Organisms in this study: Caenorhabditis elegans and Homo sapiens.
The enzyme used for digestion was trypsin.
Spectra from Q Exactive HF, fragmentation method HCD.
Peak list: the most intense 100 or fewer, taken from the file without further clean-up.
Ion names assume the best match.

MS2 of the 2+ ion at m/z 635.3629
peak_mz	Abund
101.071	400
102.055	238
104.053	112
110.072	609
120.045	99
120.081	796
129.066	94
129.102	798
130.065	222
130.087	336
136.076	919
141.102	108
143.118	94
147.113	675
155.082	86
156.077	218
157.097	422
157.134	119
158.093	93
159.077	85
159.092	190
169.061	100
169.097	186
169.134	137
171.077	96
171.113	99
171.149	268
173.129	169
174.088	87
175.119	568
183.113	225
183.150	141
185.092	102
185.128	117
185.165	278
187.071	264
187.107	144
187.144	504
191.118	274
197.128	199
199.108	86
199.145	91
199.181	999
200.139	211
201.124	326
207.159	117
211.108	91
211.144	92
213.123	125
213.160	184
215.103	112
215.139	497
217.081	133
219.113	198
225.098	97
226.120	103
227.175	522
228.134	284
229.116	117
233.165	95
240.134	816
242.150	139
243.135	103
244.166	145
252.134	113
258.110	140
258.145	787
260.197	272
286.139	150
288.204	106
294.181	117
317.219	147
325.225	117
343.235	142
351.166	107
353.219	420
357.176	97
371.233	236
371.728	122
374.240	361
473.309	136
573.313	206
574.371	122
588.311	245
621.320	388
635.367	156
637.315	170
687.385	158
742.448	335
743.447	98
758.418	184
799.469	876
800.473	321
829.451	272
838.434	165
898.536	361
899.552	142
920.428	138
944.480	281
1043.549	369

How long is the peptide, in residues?
12 residues in total.

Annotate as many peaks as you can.
199.181 (a2); 175.119 (y1); 227.175 (b2); 101.071 (immonium Q); 1043.549 (y10); 944.480 (y9); 829.451 (y8); 588.311 (y5); 758.418 (y7); 687.385 (y6); 158.093 (y1-NH3)

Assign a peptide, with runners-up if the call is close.
1. LIVDAAVGLQDR | firm, 99%

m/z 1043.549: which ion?
The signal at m/z 1043.549 is annotated y10: the last 10 residues (VDAAVGLQDR), charge 1+.

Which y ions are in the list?
y1, y5, y6, y7, y8, y9 and y10.

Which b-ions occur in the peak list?
b2.